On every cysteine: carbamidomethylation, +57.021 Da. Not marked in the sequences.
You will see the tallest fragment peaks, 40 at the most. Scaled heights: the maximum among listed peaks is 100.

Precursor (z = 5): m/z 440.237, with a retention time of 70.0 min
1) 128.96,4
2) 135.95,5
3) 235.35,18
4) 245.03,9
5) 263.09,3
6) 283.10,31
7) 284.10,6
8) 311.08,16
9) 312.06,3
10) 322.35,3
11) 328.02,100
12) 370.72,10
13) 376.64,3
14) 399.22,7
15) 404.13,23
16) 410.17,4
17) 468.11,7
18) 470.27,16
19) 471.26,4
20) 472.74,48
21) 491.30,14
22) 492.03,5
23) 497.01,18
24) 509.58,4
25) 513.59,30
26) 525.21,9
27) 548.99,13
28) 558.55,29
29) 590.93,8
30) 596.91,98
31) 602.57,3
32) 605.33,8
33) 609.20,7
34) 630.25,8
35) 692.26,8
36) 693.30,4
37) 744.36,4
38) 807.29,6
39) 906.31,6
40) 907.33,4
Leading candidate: FYVDGKYDLDIKAAKPKPE (almost certain)
Elemental formula: C103H157N23O30; Calculated mass: 2196.1467 Da; Bond coverage: 10 of 18; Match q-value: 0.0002; Protein match: Enolase 1-1 (eno101, P40370); Taxon: Schizosaccharomyces pombe
Peaks accounted for:
1) 128.96,4 <unassigned>
2) 135.95,5 <imm. Y>
3) 235.35,18 <unassigned>
4) 245.03,9 <y2>
5) 263.09,3 <unassigned>
6) 283.10,31 <a2>
7) 284.10,6 <unassigned>
8) 311.08,16 <b2>
9) 312.06,3 <unassigned>
10) 322.35,3 <unassigned>
11) 328.02,100 <y9+++>
12) 370.72,10 <y7++>
13) 376.64,3 <unassigned>
14) 399.22,7 <unassigned>
15) 404.13,23 <y11+++>
16) 410.17,4 <b3>
17) 468.11,7 <unassigned>
18) 470.27,16 <y4>
19) 471.26,4 <y4 iso1>
20) 472.74,48 <unassigned>
21) 491.30,14 <y9++>
22) 492.03,5 <unassigned>
23) 497.01,18 <y13+++ or a4>
24) 509.58,4 <unassigned>
25) 513.59,30 <unassigned>
26) 525.21,9 <b4>
27) 548.99,13 <y10++>
28) 558.55,29 <y15+++>
29) 590.93,8 <unassigned>
30) 596.91,98 <y16+++>
31) 602.57,3 <unassigned>
32) 605.33,8 <y11++>
33) 609.20,7 <unassigned>
34) 630.25,8 <unassigned>
35) 692.26,8 <b6-H2O>
36) 693.30,4 <unassigned>
37) 744.36,4 <y13++>
38) 807.29,6 <unassigned>
39) 906.31,6 <unassigned>
40) 907.33,4 <unassigned>

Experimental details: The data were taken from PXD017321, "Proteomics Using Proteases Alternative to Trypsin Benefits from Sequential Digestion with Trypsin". This one is from Schizosaccharomyces pombe OY26. Sample details: strain: oy26; material: whole cell lysate; extract: in-gel digest with GluC. Proteolytic enzyme: Glu-C. Instrument: LTQ Orbitrap Elite (fragmentation by CID). MS2 resolution: low (0.5 m/z tolerance).